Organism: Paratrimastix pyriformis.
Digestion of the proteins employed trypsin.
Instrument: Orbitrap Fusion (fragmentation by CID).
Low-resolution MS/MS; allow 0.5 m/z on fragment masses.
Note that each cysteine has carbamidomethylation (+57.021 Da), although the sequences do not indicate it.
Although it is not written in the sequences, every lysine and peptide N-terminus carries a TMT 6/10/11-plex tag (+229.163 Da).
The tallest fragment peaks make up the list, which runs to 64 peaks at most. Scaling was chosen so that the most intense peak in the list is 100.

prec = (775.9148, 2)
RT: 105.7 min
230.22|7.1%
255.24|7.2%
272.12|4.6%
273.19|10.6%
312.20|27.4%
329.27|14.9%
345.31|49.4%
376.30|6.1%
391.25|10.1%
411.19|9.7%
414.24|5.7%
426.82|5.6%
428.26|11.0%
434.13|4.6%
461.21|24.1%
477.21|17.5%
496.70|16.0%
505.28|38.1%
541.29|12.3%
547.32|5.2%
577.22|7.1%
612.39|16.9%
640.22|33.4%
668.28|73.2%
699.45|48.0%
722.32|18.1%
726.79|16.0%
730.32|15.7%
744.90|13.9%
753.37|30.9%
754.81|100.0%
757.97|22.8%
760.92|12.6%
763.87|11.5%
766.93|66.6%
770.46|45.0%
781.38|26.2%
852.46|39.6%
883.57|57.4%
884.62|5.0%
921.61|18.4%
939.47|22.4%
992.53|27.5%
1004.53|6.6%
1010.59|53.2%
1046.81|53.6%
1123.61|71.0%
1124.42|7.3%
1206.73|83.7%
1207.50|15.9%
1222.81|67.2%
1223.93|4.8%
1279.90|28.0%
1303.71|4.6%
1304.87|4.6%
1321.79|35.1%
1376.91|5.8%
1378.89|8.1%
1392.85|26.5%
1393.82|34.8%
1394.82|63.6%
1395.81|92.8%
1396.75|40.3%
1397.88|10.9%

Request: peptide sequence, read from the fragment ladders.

Taking the precursor at m/z 775.9148 with its charge of 2+, we get a neutral mass of 1549.815 Da.

Stepping through the y ions from the C-terminus, beginning from water plus a proton (19.018):
y2 272.12: +253.10 = a gap, perhaps P + R
y3 329.27: +57.15 = G
y4 428.26: +98.99 = V
y5 541.29: +113.03 = L/I
y6 612.39: +71.10 = A
y7 699.45: +87.06 = S
y8 770.46: +71.01 = A
y9 883.57: +113.11 = L/I
y10 1046.81: +163.24 = Y
y11 1206.73: +159.92 = C(+57.02)
From the end of the y ladder to the whole peptide (MH+): 344.09 = D with the terminal +229.16

b-ion ladder, read starting at the N-terminus, from a single proton (1.007):
b1 345.31: +344.30 = D with the terminal +229.16
b2 505.28: +159.97 = C(+57.02)
b3 668.28: +163.00 = Y
b4 781.38: +113.10 = L/I
b5 852.46: +71.08 = A
b6 939.47: +87.01 = S
b7 1010.59: +71.12 = A
b8 1123.61: +113.02 = L/I
b9 1222.81: +99.20 = V
b11 1376.91: +154.10 = a gap, perhaps G + P
The whole peptide (MH+ - H2O) lies 155.90 above the last b ion, matching R

The complement of y 272.12 lies 97.20 from b 1376.91: P

With a calculated mass of 1549.813 Da, DCYLASALVGPR is the matched peptide. The ladders do not distinguish L from I.

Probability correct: 99%
Peak labels: 1206.73 y11, 668.28 b3, 1123.61 b8, 1222.81 b9, 766.93 precursor-H2O++, 883.57 y9, 1046.81 y10, 1010.59 b7, 345.31 b1, 699.45 y7, 770.46 y8, 852.46 b5, 505.28 b2, 640.22 a3, 992.53 b7-H2O, 312.20 y3-NH3, 781.38 b4, 939.47 b6, 477.21 a2, 612.39 y6, 329.27 y3, 541.29 y5, 428.26 y4, 411.19 y4-NH3, 1124.42 b8 isotope, 255.24 y2-NH3, 1376.91 b11, 884.62 y9 isotope, 1223.93 b9 isotope, 272.12 y2